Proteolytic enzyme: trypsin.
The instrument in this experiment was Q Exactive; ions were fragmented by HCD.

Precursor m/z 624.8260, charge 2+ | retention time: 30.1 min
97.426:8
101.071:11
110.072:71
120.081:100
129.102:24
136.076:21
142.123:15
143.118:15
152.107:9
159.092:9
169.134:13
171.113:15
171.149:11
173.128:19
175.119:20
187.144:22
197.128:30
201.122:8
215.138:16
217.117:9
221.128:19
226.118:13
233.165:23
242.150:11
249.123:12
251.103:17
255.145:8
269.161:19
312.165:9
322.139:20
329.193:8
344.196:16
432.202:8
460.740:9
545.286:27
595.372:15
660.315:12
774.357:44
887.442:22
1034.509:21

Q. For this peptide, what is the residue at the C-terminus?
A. Arginine, i.e. R.

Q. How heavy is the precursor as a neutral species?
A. (m/z − 1.00728) × 2 = 1247.637 Da.

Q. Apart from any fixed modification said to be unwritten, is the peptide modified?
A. No reportable modification.

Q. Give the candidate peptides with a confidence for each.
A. LTFINDLCGPR (prob. 0.99)

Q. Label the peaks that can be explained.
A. {"120.081": "imm(F)", "175.119": "y1", "187.144": "a2", "197.128": "b2-H2O", "215.138": "b2", "221.128": "int(TF-CO)", "249.123": "int(TF)", "255.145": "y2-NH3", "312.165": "y3-NH3", "329.193": "y3", "344.196": "b3-H2O", "432.202": "y4", "545.286": "y5", "660.315": "y6", "774.357": "y7", "887.442": "y8", "1034.509": "y9"}

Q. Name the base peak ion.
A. The ion at m/z 120.081 is imm(F), corresponding to the immonium ion of phenylalanine.

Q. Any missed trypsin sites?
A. None were missed.

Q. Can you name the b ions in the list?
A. b2.